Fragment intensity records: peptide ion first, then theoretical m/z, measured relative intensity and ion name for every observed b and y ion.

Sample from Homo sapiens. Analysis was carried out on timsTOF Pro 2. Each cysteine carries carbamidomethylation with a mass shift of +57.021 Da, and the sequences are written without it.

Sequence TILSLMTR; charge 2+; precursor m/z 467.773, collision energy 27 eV
215.139=0.037 = b_2
328.223=0.054 = b_3
407.207=0.087 = y_3
415.255=0.058 = b_4
520.291=0.166 = y_4
607.323=0.328 = y_5
720.407=1.000 = y_6
833.491=0.053 = y_7

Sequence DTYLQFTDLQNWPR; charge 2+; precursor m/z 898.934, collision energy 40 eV
380.145=0.500 = b_3
572.294=0.312 = y_4
621.288=0.525 = b_5
700.353=0.737 = y_5
813.437=0.262 = y_6
869.404=0.500 = b_7
928.464=0.575 = y_7
984.431=1.000 = b_8
1029.511=0.538 = y_8
1176.580=0.288 = y_9
1225.574=0.300 = b_10
1304.638=0.350 = y_10
1339.616=0.500 = b_11

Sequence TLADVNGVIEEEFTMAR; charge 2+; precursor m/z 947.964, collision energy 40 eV
286.176=0.287 = b_3
377.197=0.216 = y_3
401.203=1.000 = b_4
478.244=0.359 = y_4
500.271=0.287 = b_5
614.314=0.305 = b_6
625.313=0.659 = y_5
671.336=0.240 = b_7
754.355=0.287 = y_6
770.404=0.467 = b_8
883.398=0.132 = y_7
883.488=0.593 = b_9
1012.440=0.617 = y_8
1012.531=0.383 = b_10
1125.525=0.377 = y_9
1224.593=0.168 = y_10
1270.616=0.251 = b_12
1281.614=0.180 = y_11
1395.657=0.222 = y_12
1494.726=0.138 = y_13
1609.753=0.144 = y_14
1649.773=0.305 = b_15

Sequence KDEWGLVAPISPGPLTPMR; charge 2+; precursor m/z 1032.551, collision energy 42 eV
403.212=0.676 = y_3
559.251=0.603 = b_4
729.357=0.559 = b_6
828.425=0.412 = b_7
868.471=0.397 = y_8
899.462=1.000 = b_8
1165.640=0.353 = y_11
1236.677=0.485 = y_12

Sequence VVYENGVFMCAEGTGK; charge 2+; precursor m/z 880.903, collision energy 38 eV
305.182=0.247 = y_3
362.203=0.475 = y_4
362.207=0.500 = b_3
491.246=0.987 = y_5
491.250=1.000 = b_4
562.283=0.532 = y_6
605.293=0.962 = b_5
662.314=0.646 = b_6
722.314=0.595 = y_7
761.383=0.937 = b_7
853.354=0.551 = y_8
908.451=0.152 = b_8
1000.423=0.538 = y_9
1039.492=0.184 = b_9
1099.491=0.361 = y_10
1156.513=0.253 = y_11
1199.522=0.209 = b_10
1270.555=0.133 = y_12
1270.559=0.215 = b_11
1399.598=0.291 = y_13
1399.602=0.152 = b_12
1557.671=0.070 = b_14
1562.661=0.165 = y_14

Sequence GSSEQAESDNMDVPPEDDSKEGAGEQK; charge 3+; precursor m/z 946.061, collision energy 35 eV
489.194=0.583 = b_5
560.231=0.548 = b_6
689.274=0.400 = b_7
743.836=1.000 = y_14^2
776.306=0.096 = b_8
793.371=0.096 = y_15^2
850.884=0.478 = y_16^2
933.464=0.383 = y_9
1005.376=0.487 = b_10
1074.455=0.339 = y_20^2
1174.495=0.339 = y_22^2
1350.511=0.322 = b_13
1486.666=0.609 = y_14

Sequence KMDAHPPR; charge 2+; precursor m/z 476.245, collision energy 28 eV
272.172=0.135 = y_2
369.224=0.326 = y_3
375.170=0.212 = b_3
446.207=0.378 = b_4
506.283=0.373 = y_4
577.320=0.855 = y_5
583.266=0.264 = b_5
680.318=0.181 = b_6
692.347=1.000 = y_6
823.388=0.523 = y_7

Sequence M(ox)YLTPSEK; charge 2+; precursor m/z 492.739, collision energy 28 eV
276.155=0.308 = y_2
311.106=0.112 = b_2
424.190=0.277 = b_3
460.240=0.536 = y_4
525.238=0.116 = b_4
561.288=1.000 = y_5
622.291=0.196 = b_5
674.372=0.875 = y_6
709.323=0.245 = b_6
837.435=0.205 = y_7

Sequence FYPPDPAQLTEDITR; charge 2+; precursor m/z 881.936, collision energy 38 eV
311.139=0.729 = b_2
389.251=1.000 = y_3
408.192=0.741 = b_3
504.278=0.790 = y_4
620.271=0.704 = b_5
633.320=0.457 = y_5
734.368=0.346 = y_6
788.361=0.716 = b_7
847.452=0.926 = y_7
916.420=0.667 = b_8
975.511=0.839 = y_8
1046.548=0.259 = y_9
1143.600=0.568 = y_10
1258.627=0.296 = y_11
1355.680=0.123 = y_12
1452.733=0.407 = y_13

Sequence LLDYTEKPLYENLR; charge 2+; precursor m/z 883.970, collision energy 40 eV
342.202=0.145 = b_3
402.246=0.771 = y_3
505.266=0.289 = b_4
531.289=0.675 = y_4
606.313=0.832 = b_5
735.356=0.554 = b_6
807.436=0.855 = y_6
863.451=0.361 = b_7
904.489=0.639 = y_7
1032.584=1.000 = y_8
1161.626=0.434 = y_9
1262.674=0.663 = y_10

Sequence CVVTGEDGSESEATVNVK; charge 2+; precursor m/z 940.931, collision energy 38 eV
246.181=0.379 = y_2
260.106=1.000 = b_2
359.175=0.581 = b_3
360.224=0.702 = y_3
459.293=0.677 = y_4
460.222=0.637 = b_4
560.340=0.323 = y_5
631.377=0.097 = y_6
646.286=0.355 = b_6
760.420=0.798 = y_7
761.313=0.564 = b_7
818.335=0.185 = b_8
847.452=0.113 = y_8
976.495=0.194 = y_9
1034.410=0.323 = b_10
1063.527=0.403 = y_10
1120.548=0.081 = y_11
1235.575=0.444 = y_12
1250.484=0.210 = b_12
1321.521=0.105 = b_13
1364.618=0.306 = y_13
1421.639=0.202 = y_14
1422.569=0.282 = b_14
1521.637=0.347 = b_15
1522.687=0.347 = y_15
1621.755=0.089 = y_16

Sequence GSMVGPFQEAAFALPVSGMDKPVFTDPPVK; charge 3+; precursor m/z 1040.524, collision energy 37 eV
276.101=0.750 = b_3
375.170=0.644 = b_4
440.287=0.326 = y_4
857.448=0.402 = y_16^2
913.990=1.000 = y_17^2
1159.071=0.402 = b_23^2
1344.691=0.326 = y_25^2
1373.201=0.083 = y_26^2
1373.713=0.583 = y_12
1422.736=0.318 = y_27^2

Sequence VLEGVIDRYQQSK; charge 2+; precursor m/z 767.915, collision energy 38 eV
342.202=0.770 = b_3
362.203=0.575 = y_3
399.224=0.414 = b_4
611.376=1.000 = b_6
653.325=0.782 = y_5
726.403=0.667 = b_7
809.426=0.322 = y_6
924.453=0.345 = y_7
1037.537=0.333 = y_8
1045.568=0.115 = b_9
1193.627=0.115 = y_10
1301.685=0.448 = b_11
1322.670=0.471 = y_11
1388.717=0.529 = b_12